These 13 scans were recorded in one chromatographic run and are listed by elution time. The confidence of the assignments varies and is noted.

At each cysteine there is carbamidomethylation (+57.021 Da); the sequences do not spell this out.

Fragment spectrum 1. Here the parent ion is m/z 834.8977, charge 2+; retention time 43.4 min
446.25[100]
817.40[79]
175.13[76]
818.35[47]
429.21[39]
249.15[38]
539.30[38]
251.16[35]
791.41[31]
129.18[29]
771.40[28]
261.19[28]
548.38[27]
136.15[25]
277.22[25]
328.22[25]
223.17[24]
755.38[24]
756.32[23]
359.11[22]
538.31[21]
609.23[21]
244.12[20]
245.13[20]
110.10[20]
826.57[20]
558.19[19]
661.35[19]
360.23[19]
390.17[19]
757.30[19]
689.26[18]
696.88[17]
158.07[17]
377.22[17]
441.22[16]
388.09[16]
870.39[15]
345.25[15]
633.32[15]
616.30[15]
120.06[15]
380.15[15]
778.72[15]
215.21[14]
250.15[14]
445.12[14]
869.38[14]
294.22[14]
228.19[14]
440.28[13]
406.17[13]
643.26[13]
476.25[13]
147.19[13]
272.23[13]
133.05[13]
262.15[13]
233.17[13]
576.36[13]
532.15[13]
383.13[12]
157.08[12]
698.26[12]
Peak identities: none made
Call: unknown

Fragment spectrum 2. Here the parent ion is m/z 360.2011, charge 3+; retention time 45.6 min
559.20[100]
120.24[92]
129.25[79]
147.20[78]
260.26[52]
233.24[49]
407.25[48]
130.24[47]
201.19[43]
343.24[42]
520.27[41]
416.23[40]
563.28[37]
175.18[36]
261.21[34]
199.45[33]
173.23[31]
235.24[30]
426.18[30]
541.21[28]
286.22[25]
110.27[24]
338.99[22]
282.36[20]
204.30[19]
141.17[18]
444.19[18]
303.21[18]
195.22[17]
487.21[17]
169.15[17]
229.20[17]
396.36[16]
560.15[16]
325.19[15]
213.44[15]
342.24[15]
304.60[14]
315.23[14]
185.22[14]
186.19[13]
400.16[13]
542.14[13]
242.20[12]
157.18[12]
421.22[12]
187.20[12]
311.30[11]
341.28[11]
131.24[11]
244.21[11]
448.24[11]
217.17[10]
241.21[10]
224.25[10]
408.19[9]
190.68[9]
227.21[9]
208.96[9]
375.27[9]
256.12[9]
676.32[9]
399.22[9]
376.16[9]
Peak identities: {"y1 +K": 147.20, "y2 +L": 260.26, "y3 +F": 407.25, "y4 +L": 520.27, "b2 +RE": 286.22, "b3 +G": 343.24, "b4 +T": 444.19, "b5 +D": 559.20, "y2-H2O": 242.20, "b3-H2O": 325.19, "a3": 315.23, "a1 or y1-H2O": 129.25, "imm F": 120.24, "y3+i": 408.19, "b5+i": 560.15}
Call: REGTDLFLK
Confidence: strong, 90%
Precursor error: -0.4 ppm
Residues whose order the peaks leave open: R1-E2

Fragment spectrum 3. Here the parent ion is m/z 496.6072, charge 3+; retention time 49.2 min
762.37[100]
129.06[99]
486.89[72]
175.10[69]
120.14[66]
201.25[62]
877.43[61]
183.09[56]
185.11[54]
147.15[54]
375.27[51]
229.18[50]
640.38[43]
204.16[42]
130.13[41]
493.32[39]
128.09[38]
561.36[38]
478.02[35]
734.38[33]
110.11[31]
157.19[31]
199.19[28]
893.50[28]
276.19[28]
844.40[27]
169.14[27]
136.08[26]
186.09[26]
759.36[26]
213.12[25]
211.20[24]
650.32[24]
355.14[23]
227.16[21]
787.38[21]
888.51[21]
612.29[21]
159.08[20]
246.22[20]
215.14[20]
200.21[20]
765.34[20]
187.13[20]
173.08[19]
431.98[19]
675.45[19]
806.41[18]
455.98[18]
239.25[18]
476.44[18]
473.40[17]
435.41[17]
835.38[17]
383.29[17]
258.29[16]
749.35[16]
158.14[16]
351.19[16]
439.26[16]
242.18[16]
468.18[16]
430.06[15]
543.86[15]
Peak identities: none made
Call: no peptide assigned

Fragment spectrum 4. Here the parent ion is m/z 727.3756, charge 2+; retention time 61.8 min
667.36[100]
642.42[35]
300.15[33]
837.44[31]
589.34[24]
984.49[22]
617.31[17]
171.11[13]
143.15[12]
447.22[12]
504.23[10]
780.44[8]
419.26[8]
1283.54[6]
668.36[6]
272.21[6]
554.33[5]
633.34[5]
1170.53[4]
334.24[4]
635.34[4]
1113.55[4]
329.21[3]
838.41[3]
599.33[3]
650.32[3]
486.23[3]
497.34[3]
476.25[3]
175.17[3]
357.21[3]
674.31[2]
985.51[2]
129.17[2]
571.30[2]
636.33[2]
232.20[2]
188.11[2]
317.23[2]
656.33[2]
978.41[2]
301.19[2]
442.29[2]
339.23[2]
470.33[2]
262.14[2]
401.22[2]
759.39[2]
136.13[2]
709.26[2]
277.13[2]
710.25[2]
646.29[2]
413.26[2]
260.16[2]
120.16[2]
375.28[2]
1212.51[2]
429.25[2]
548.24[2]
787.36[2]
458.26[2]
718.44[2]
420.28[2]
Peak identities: {"y2 +IK": 260.16, "y5 +EML": 633.34, "y7 +M(+15.99)G": 837.44, "y7²⁺": 419.26, "b3 +EAV": 300.15, "b4 +G": 357.21, "b6 +FI": 617.31, "y1-H2O": 129.17, "b4-H2O": 339.23, "b5-H2O": 486.23, "b6-H2O": 599.33, "a3": 272.21, "a4": 329.21, "a5": 476.25, "a6": 589.34, "b5 or y4": 504.23, "y7+i": 838.41}
Call: EAVGFIM(+15.99)GEMLIK
Confidence: weak, 50%
Other contenders: EAVGFIMGEM(+15.99)LIK - very weak, 25%; none of these - very weak, 25%

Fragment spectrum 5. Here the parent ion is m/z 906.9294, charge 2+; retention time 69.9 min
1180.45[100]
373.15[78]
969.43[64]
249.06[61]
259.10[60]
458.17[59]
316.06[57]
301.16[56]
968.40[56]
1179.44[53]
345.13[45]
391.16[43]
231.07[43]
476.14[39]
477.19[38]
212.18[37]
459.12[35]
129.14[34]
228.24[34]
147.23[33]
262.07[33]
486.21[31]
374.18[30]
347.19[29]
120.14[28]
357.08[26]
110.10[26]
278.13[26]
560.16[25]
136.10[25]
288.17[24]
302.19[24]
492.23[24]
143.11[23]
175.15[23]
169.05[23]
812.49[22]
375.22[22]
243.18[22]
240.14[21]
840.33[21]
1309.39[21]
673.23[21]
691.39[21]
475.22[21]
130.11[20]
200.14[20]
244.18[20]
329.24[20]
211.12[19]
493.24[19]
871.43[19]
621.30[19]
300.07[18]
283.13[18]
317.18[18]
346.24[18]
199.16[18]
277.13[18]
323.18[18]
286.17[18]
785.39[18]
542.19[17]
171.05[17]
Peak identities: none made
Call: no confident match

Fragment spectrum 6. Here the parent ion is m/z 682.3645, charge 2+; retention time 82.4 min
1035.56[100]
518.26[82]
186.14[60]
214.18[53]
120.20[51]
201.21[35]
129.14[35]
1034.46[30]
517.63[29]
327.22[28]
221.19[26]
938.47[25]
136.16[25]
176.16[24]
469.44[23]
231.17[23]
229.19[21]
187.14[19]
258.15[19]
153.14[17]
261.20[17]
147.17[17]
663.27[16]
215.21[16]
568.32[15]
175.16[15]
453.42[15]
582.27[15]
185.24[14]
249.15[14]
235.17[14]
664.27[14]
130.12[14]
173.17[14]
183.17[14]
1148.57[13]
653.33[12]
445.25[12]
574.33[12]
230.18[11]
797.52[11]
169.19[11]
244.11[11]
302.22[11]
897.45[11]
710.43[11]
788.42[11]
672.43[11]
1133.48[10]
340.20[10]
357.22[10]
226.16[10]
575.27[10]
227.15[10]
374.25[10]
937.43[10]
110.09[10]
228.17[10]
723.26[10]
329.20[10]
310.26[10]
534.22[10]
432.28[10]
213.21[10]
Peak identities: none made
Call: unidentified

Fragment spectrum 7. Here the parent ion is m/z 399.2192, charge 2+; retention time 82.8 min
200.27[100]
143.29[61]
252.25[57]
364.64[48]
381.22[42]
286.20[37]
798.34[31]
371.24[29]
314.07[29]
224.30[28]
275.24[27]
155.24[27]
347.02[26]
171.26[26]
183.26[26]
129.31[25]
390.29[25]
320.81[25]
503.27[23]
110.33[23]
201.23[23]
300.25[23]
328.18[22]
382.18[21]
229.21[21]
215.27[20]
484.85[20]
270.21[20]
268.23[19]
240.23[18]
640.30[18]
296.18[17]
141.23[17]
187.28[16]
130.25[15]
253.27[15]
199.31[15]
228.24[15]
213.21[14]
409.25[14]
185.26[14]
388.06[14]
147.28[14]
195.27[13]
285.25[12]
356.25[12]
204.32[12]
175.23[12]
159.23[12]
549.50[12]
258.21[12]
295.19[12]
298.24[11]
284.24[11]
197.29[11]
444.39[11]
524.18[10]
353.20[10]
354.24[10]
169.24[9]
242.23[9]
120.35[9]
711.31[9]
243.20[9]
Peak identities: none made
Call: unknown

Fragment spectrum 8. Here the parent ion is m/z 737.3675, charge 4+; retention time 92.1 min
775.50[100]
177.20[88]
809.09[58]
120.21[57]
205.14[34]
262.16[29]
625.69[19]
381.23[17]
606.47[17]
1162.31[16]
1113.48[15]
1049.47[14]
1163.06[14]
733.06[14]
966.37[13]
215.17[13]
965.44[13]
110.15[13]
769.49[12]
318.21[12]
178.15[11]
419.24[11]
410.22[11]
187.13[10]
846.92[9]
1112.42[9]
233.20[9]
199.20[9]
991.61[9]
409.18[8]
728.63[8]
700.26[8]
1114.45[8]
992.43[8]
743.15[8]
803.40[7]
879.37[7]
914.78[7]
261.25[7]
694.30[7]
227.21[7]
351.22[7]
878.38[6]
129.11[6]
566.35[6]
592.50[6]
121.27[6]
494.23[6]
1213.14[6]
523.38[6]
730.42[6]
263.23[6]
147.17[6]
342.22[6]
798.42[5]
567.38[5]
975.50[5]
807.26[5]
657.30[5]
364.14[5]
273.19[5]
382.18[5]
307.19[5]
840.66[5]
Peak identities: none made
Call: no confident match

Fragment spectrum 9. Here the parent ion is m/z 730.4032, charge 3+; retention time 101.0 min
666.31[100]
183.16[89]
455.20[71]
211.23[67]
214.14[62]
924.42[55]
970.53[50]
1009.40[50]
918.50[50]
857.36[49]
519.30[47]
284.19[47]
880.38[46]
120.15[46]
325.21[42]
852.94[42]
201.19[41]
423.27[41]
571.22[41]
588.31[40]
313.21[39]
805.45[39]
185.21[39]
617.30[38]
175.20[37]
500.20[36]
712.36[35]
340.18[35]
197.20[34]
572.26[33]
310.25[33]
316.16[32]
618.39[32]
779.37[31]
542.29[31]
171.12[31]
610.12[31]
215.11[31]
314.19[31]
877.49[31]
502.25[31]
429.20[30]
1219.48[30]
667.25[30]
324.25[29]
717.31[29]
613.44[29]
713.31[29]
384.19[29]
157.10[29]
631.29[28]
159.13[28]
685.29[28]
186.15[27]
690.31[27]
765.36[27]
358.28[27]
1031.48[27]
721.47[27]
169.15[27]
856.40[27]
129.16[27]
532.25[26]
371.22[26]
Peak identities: none made
Call: not identified

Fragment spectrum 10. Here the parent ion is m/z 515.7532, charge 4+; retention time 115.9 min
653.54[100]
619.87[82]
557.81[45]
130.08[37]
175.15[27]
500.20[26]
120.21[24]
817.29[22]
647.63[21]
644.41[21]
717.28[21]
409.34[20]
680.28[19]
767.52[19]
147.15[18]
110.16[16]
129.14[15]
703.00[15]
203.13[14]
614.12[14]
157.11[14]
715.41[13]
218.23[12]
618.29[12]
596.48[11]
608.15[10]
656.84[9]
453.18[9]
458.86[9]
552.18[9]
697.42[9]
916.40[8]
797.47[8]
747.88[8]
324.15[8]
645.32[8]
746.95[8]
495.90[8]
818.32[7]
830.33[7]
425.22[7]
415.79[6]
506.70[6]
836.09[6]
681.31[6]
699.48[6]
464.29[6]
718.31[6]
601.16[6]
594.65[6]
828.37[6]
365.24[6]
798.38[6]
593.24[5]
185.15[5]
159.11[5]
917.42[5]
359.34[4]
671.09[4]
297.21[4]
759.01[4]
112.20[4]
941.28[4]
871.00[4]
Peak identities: none made
Call: none found

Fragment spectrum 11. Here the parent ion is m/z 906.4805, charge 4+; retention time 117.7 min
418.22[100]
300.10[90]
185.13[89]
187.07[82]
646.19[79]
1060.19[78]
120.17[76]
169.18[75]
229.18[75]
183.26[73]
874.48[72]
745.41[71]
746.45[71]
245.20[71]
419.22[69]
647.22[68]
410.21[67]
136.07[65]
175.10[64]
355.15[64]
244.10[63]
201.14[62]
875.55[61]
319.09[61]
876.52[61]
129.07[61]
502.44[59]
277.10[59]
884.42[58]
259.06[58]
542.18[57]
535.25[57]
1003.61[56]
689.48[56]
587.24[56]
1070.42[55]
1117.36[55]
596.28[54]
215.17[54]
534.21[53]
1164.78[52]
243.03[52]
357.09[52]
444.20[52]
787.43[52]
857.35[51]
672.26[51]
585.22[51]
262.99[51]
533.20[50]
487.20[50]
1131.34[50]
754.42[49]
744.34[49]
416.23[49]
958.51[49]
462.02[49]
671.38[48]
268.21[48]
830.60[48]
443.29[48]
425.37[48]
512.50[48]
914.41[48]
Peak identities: none made
Call: not identified

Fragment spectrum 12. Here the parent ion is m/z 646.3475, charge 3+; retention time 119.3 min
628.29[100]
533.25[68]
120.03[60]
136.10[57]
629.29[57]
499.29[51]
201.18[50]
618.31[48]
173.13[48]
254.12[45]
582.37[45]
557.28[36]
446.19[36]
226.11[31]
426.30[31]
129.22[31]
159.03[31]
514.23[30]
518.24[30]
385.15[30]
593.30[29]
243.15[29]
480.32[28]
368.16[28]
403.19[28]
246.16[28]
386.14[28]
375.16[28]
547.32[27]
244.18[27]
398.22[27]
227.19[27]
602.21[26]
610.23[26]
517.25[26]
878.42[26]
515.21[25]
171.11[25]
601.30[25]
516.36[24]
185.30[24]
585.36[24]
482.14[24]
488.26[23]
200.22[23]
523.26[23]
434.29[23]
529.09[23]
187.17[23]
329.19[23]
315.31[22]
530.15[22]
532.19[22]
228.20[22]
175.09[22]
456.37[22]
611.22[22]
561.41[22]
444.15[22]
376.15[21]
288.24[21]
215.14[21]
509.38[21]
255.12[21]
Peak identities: {"y1 +R": 175.09, "y4 +FTG": 480.32, "y5 +L": 593.30, "y10²⁺": 561.41, "b4": 385.15, "b5 +F": 532.19, "b9²⁺": 444.15, "b3-H2O": 254.12, "b5-H2O": 514.23, "imm F": 120.03, "imm W": 159.03}
Call: SPSLFVNAATWGLLFTGR
Confidence: strong, 85%
Other contenders: none of these - very weak, 15%
Precursor error: -0.0 ppm
Residues whose order the peaks leave open: S1-L4, V6-A8, T10-L13, F15-G17

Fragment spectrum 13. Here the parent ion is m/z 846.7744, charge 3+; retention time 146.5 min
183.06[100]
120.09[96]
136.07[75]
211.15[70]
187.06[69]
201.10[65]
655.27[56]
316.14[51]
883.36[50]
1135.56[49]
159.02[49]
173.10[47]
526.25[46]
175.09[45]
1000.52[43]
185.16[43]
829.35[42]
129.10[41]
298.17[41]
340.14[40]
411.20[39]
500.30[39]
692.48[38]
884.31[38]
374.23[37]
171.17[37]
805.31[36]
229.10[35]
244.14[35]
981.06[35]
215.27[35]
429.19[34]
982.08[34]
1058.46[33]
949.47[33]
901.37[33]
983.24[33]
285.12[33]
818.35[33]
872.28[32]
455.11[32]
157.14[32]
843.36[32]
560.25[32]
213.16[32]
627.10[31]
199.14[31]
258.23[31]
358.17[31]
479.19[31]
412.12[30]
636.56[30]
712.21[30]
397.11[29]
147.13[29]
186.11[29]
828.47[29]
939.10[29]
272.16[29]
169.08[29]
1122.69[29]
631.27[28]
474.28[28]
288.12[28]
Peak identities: none made
Call: none found

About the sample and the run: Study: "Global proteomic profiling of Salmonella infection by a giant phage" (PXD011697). Sample origin: Salmonella phage SPN3US. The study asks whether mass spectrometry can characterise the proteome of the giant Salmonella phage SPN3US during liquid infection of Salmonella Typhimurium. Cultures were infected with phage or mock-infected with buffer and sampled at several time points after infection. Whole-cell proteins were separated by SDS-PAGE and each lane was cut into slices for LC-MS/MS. Sample conditions: material: cells; medium: M9CA medium with glucose. Digestion enzyme: trypsin. The instrument was Orbitrap Fusion Lumos. Fragment masses are of low resolution, good to about 0.5 m/z.